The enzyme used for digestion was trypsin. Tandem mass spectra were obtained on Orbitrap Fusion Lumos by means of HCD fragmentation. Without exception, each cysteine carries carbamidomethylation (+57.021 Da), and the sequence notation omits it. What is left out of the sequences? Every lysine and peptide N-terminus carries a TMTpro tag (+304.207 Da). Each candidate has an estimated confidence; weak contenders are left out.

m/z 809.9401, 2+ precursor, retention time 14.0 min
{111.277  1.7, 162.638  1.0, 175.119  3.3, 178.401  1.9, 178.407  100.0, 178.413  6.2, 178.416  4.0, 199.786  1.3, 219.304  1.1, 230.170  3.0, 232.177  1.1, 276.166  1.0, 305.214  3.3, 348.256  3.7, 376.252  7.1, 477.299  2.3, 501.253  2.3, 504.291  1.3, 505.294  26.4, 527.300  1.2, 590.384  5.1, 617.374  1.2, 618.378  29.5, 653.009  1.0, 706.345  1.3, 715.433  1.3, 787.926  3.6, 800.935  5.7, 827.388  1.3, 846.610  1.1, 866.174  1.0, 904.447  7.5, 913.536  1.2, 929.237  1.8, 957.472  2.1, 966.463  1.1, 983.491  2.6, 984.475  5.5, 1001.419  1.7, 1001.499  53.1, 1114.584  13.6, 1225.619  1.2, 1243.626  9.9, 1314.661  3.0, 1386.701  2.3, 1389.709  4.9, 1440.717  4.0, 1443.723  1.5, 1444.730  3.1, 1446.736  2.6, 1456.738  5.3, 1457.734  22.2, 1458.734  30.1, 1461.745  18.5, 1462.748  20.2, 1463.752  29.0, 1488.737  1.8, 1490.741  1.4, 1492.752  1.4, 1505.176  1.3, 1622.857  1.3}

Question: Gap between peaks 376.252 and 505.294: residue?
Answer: gap=129.042; residue=glutamate (E); residue mass=129.043

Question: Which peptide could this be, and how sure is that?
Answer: AELPPTGTSNATR (very strong, 99%)

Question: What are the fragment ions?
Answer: 1001.499 = y10, 618.378 = b3, 505.294 = b2, 1114.584 = y11, 1243.626 = y12, 904.447 = y9, 376.252 = b1, 800.935 = precursor-18(2+), 984.475 = y10-17, 590.384 = a3, 348.256 = a1, 305.214 = whole tag, 175.119 = y1, 983.491 = y10-18, 501.253 = y10(2+), 477.299 = a2, 706.345 = y7, 715.433 = b4, 1225.619 = y12-18, 913.536 = b6, 276.166 = y2

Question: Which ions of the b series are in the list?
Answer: b1, b2, b3, b4 and b6.

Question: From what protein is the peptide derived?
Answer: Myocardin-related transcription factor B (MRTFB, Q9ULH7), residues 472 to 484.

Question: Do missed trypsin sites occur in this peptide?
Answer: Missed cleavages: none.

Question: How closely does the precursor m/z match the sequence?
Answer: The calculated m/z equals 809.9396; accordingly, the error equals +0.6 ppm.